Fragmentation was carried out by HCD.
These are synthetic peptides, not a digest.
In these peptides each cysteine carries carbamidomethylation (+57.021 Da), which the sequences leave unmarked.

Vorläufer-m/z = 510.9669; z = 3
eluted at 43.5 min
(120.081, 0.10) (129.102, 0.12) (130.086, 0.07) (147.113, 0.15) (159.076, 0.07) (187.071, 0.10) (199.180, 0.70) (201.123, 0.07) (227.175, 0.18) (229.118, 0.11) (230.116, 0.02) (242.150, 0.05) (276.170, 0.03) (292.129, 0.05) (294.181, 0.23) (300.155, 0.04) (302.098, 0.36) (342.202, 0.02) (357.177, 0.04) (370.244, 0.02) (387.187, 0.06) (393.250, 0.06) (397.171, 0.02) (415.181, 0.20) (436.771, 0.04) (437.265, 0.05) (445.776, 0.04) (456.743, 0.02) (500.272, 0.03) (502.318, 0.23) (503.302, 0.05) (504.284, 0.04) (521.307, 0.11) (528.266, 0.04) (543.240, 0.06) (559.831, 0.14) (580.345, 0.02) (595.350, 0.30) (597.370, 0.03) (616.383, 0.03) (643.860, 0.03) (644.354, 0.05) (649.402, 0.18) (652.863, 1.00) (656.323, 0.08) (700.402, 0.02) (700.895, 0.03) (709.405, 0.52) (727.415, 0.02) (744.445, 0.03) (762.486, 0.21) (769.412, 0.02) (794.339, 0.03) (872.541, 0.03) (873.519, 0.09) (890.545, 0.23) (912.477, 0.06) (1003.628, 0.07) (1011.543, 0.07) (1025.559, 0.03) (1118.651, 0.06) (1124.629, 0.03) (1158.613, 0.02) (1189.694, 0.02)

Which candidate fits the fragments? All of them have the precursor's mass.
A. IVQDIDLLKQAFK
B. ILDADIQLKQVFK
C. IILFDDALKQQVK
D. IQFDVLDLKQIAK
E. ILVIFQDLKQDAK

B.

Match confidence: confident, 99%
Marked peaks:
m/z 652.863: y11^2
m/z 199.180: a2
m/z 709.405: y12^2
m/z 302.098: internal DAD
m/z 595.350: y10^2
m/z 890.545: y7
m/z 502.318: y8^2
m/z 294.181: y2
m/z 762.486: y6
m/z 415.181: internal LDAD
m/z 227.175: b2
m/z 649.402: y5
m/z 147.113: y1
m/z 559.831: y9^2
m/z 129.102: y1-18
m/z 229.118: internal LD
m/z 521.307: y4
m/z 120.081: F immonium
m/z 187.071: internal DA
m/z 873.519: y7-17
m/z 201.123: internal LD-28
m/z 159.076: internal DA-28
m/z 130.086: y1-17
m/z 1003.628: y8
m/z 393.250: y3
m/z 1118.651: y9
m/z 437.265: y7-17^2
m/z 644.354: y11-17^2
m/z 242.150: internal IQ
m/z 528.266: b5
m/z 300.155: internal LDA
m/z 357.177: internal DIQ
m/z 504.284: y4-17
m/z 445.776: y7^2
m/z 500.272: a5
m/z 643.860: y11-18^2
m/z 276.170: y2-18
m/z 700.895: y12-17^2
m/z 342.202: b3
m/z 700.402: y12-18^2
m/z 769.412: b7
m/z 1189.694: y10
m/z 370.244: internal QLK